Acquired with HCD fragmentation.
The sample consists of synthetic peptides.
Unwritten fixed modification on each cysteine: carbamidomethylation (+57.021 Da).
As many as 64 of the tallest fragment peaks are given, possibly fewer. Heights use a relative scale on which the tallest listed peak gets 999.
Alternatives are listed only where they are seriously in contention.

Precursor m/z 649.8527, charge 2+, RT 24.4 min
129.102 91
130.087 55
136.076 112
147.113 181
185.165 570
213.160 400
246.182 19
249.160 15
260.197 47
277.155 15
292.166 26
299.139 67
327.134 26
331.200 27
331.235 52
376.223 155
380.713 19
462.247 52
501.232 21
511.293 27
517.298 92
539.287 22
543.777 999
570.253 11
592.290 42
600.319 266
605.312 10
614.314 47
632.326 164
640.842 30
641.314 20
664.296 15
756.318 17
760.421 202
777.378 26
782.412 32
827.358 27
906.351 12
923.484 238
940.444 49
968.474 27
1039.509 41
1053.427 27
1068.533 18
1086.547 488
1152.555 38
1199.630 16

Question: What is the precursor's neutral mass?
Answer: It is 1297.691 Da, since (m/z − 1.00728) × 2 gives that value.

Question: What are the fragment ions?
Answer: y1 +K 147.113, y2 +L 260.197, y3 +A 331.235, y5 +GE 517.298, y6 +D 632.326, y7 +K 760.421, y7 2+ 380.713, y8 +Y 923.484, y8 2+ 462.247, y9 +Y 1086.547, y9 2+ 543.777, y10 +I 1199.630, y10 2+ 600.319, b2 +VI 213.160, b3 +Y 376.223, b4 +Y 539.287, b6 +KD 782.412, b8 +GE 968.474, b9 +A 1039.509, y1-H2O 129.102, y1-NH3 130.087, y6-H2O 614.314, y9-H2O 1068.533, a2 185.165, a4 511.293, parent-H2O 2+ 640.842, IY-CO internal 249.160, IY internal 277.155, YK internal 292.166, YY-CO internal 299.139, YY internal 327.134, YYKD internal 570.253, imm(Y) 136.076

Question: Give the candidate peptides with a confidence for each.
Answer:
1. VIYYKDGEALK | 99%

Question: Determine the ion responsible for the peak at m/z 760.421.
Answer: The ion observed at m/z 760.421 is y7. It represents the last 7 residues (KDGEALK), charge 1+.

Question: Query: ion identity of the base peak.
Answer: The ion observed at m/z 543.777 is y9 2+. It represents the last 9 residues (YYKDGEALK), charge 2+.

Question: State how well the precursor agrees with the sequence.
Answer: Error in ppm: -0.7 (calculated m/z 649.8532).